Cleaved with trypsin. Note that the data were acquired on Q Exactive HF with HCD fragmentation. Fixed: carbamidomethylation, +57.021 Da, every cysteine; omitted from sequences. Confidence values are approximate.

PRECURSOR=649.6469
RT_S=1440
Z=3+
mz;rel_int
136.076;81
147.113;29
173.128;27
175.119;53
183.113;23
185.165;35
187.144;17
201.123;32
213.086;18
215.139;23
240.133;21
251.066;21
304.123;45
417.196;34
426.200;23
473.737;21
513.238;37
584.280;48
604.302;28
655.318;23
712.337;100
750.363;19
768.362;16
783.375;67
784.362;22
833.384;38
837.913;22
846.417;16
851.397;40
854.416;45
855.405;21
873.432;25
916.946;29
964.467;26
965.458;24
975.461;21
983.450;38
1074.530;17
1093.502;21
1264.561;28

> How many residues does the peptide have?
Residue count: 20.

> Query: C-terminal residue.
Lysine (K).

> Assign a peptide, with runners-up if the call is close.
IPATGM[Oxidation]YTIEAAGAAGGHDK - 0.99

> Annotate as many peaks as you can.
[(136.076, "Imm-Y"), (147.113, "y1"), (187.144, "int. TI-CO"), (215.139, "int. TI"), (513.238, "y5"), (584.280, "y6"), (655.318, "y7"), (712.337, "y8"), (750.363, "b7"), (783.375, "y9"), (833.384, "y17^2"), (851.397, "b8"), (854.416, "y10"), (964.467, "b9"), (965.458, "y11-H2O"), (983.450, "y11"), (1093.502, "b10")]

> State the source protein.
Uncharacterized protein (pdam_00019317, A0A3M6V379, Pocillopora damicornis), residues 295 to 314.

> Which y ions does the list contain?
y1, y5, y6, y7, y8, y9, y10, y11 and y17.

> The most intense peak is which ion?
The peak at m/z 712.337 is y8: the last 8 residues (GAAGGHDK), charge 1+.